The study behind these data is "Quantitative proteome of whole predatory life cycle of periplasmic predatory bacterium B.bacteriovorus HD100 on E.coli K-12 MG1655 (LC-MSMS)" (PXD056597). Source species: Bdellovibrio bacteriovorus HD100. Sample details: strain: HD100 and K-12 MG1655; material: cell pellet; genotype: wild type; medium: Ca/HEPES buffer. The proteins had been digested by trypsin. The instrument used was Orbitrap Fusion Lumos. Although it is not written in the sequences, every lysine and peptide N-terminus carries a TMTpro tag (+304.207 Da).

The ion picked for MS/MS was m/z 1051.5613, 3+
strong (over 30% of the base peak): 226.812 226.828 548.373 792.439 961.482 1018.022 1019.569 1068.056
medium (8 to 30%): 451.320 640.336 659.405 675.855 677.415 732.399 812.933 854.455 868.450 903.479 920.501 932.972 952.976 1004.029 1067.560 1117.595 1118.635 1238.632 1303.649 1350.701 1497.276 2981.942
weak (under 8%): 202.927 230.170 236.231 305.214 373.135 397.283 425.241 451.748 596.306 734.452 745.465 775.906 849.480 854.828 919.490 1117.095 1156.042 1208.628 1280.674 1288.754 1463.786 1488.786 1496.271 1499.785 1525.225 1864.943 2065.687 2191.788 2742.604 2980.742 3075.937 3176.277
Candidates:
1. SVSRDEVMAALSGQEGIVVQDEPK [0.99]
Modified residues: only the fixed ones
Molecular formula: C122[13C]14H228N32[15N]4O46S
Intensity explained: 70%
Bond coverage: 17 of 23
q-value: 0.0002
Organism: Bdellovibrio bacteriovorus
Observed mass: 3151.662 Da
Order taken from the database: S1-R4, E6-M8, G13-Q14
Ions assigned: whole tag 305.21; internal QDE 373.14; b5^2 425.24; y1 451.32; y5-H2O^2 451.75; y2 548.37; b8-NH3^2 596.31; b9^2 640.34; y3-H2O 659.41; b10^2 675.86; y3 677.42; b11^2 732.40; b4 734.45; b12^2 775.91; y4 792.44; b5 849.48; b14^2 868.45; y5-NH3 903.48; y5 920.50; b15^2 932.97; b16-NH3^2 952.98; b16^2 961.48; b17^2 1018.02; y6 1019.57; b18^2 1067.56; b18^2 M+1 1068.06; b19^2 1117.10; b19^2 M+1 1117.60; y7 1118.64; b8 1208.63; b21^2 1238.63; y9 1288.75; b10 1350.70; b11 1463.79; b15 1864.94